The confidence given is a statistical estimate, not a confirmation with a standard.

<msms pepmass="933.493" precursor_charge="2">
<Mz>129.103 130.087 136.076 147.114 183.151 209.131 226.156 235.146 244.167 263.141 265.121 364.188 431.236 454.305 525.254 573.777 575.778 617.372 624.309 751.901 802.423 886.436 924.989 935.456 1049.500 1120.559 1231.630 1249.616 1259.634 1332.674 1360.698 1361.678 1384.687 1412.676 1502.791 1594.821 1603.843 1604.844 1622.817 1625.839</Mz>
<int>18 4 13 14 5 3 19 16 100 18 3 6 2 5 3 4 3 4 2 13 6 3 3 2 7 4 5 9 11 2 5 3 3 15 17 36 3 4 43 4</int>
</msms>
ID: VYTPSTSLRDEYPIPK (0.90)
Mods: none
Formula: C85H132N20O27
Cleavages seen: 7 of 15
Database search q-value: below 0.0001
Residues whose order the peaks leave open: V1-Y2, P4-D10, P13-I14
Fragment matches:
129.103  y(1)-H2O
130.087  y(1)-NH3
136.076  imm Y
147.114  y(1)
226.156  y(2)-H2O
235.146  a(2)
244.167  y(2)
263.141  b(2)
265.121  int YT
364.188  b(3)
454.305  y(4)
617.372  y(5)
751.901  y(13)²⁺
802.423  y(14)²⁺
1120.559  b(10)
1249.616  b(11)
1384.687  a(12)
1412.676  b(12)
1502.791  y(13)
1594.821  a(14)
1603.843  y(14)
1604.844  y(14) iso1
1622.817  b(14)

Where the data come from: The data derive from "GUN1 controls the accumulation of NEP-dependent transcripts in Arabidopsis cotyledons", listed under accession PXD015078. The sample was prepared from Arabidopsis thaliana. Soluble protein extracts from 6-day-old seedlings grown on plates with or without the plastid translation inhibitor lincomycin were analysed by DDA proteomics to find chloroplast transit peptide fragments. Wild type and gun1 mutants were compared; the runs here are wild type (Col-0) only. Experimental condition: strain: Col-0; genotype: wild type; material: seedlings (cotyledons); treatment: lincomycin; time: 6 days after sowing; extract: soluble protein fraction. The digesting enzyme was trypsin. The mass spectrometer used for acquisition was Q Exactive.